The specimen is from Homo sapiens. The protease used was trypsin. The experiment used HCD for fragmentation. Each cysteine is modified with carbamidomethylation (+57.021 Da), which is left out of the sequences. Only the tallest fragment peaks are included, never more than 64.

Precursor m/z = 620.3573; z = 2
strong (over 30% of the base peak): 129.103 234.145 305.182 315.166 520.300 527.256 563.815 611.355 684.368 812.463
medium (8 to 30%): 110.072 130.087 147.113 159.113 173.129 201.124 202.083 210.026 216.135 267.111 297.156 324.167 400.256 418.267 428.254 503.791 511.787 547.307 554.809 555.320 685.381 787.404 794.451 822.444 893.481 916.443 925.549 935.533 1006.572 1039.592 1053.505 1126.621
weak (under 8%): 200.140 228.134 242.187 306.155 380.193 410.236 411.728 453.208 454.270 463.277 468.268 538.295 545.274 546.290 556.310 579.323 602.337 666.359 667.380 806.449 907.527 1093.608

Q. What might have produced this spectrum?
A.
1. ISNLKEHLASK	confident, 99%

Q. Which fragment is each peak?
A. immonium H (110.072), y1-H2O (129.103), y1-NH3 (130.087), y1 (147.113), a2 (173.129), NL-CO internal (200.140), b2 (201.124), SN internal (202.083), y2-H2O (216.135), NL internal (228.134), y2 (234.145), LK internal (242.187), EH internal (267.111), b3-H2O (297.156), y3 (305.182), b3 (315.166), EHL internal (380.193), y4-H2O (400.256), b4-H2O (410.236), b7 2+ (411.728), y4 (418.267), b4 (428.254), y8-H2O 2+ (454.270), y8 2+ (463.277), b8 2+ (468.268), b9 2+ (503.791), y9-NH3 2+ (511.787), y9 2+ (520.300), y5-NH3 (538.295), b10 2+ (547.307), y10-H2O 2+ (554.809), y5 (555.320), y10 2+ (563.815), precursor-H2O 2+ (611.355), y6-H2O (666.359), b6-H2O (667.380), y6 (684.368), b6 (685.381), y7-H2O (794.451), y7 (812.463), b7 (822.444), y8-H2O (907.527), y8 (925.549), b8 (935.533), b9 (1006.572), y9 (1039.592), b10 (1093.608), y10 (1126.621)

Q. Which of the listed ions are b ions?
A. b2, b3, b4, b6, b7, b8, b9 and b10.